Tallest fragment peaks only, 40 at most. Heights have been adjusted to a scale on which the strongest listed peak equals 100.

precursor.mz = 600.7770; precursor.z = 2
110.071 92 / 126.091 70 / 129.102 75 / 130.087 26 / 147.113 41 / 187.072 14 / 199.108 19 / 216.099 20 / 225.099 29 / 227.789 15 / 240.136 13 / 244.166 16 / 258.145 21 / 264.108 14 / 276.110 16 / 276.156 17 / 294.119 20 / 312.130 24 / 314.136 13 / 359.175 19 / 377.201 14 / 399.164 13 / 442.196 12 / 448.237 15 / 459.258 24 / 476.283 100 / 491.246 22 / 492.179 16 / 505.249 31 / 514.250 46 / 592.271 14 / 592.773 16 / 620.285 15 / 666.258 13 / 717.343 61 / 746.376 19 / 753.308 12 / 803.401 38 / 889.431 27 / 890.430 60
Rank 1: SSHSGPAEATEK [confident]
Modified residues: none | Theoretical neutral mass: 1199.5418 Da | Explained intensity: 37% | Bond coverage: 6 of 11 | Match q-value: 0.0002 | Protein: C-type mannose receptor 2 (Mrc2, Q64449) | Location: 1454-1465 | Taxon: Mus musculus | Precursor neutral mass: 1199.539 Da | Order not fixed by the main ion series: S1-H3, G5-E8
Peak assignments:
m/z 110.071: immonium H
m/z 129.102: y1-H2O
m/z 130.087: y1-NH3
m/z 147.113: y1
m/z 258.145: y2-H2O
m/z 276.156: y2
m/z 294.119: b3-H2O
m/z 312.130: b3
m/z 377.201: y3
m/z 399.164: b4
m/z 448.237: y4
m/z 592.271: p-NH3²⁺
m/z 592.773: p-NH3²⁺+i
m/z 753.308: b8
m/z 889.431: y9

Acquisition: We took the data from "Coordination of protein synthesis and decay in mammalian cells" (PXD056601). Species of origin: Mus musculus. The study asks how changes in global protein synthesis rates alter protein degradation and dilution rates in mammalian cells. It combines live-cell imaging and modelling with label-free proteomics of mouse fibroblasts (NIH/3T3) and mouse embryonic stem cells (CGR8) treated with cycloheximide or DMSO vehicle. The sample was digested using trypsin. Setup: Orbitrap Exploris 480, HCD.